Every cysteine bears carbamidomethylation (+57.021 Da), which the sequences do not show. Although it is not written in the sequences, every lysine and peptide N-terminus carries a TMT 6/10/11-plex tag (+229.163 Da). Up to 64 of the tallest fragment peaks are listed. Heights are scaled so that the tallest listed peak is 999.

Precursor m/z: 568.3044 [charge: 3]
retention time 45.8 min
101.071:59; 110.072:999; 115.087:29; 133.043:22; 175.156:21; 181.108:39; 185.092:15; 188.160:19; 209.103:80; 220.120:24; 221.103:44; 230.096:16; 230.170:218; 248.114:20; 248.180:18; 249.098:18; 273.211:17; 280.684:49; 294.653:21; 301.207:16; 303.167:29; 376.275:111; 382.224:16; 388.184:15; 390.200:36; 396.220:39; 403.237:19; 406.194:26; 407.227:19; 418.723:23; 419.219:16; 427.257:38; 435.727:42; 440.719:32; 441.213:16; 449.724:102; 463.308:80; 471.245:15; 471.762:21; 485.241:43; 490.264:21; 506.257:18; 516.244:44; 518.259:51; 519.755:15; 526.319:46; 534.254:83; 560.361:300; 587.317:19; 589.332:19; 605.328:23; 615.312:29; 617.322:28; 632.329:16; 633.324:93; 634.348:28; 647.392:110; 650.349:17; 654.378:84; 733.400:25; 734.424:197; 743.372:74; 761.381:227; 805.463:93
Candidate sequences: no confident match

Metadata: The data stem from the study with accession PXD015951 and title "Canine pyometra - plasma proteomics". In terms of species, the sample is from Canis lupus familiaris. Sample details: material: blood plasma. Protease used: trypsin. Note that the instrument was Q Exactive Plus.